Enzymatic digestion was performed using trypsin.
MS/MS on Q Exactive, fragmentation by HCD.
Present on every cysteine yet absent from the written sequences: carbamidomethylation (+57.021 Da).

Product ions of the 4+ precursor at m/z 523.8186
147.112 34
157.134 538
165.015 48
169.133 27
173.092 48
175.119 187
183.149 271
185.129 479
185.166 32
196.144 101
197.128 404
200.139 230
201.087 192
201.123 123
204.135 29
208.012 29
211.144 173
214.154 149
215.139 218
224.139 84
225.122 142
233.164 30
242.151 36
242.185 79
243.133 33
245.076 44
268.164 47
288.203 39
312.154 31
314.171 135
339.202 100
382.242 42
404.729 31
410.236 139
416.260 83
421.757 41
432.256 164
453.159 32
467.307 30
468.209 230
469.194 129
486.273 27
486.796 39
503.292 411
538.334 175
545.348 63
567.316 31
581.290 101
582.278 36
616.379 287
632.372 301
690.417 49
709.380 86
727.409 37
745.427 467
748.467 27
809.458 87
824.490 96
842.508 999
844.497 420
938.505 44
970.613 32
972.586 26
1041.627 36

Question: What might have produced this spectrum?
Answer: LAELSAKPLGAAKPLSLGSLR
Estimated confidence: 99%

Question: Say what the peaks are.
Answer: 175.12 -> y1, 288.20 -> y2, 432.26 -> y4, 545.35 -> y5, 632.37 -> y6, 842.51 -> y8, 421.76 -> y8(2+), 970.61 -> y9, 1041.63 -> y10, 690.42 -> y14(2+), 185.13 -> b2, 314.17 -> b3, 824.49 -> y8-H2O, 567.32 -> b6-H2O, 157.13 -> a2, 268.16 -> int. PLG, 339.20 -> int. PLGA, 410.24 -> int. PLGAA, 538.33 -> int. PLGAAK
Probable co-eluting peptide: QLEDLKVELSQLR, 3+, precursor 524.30. Ions: 242.15 -> b2, 416.26 -> y3, 503.29 -> y4, 616.38 -> y5, 972.59 -> y8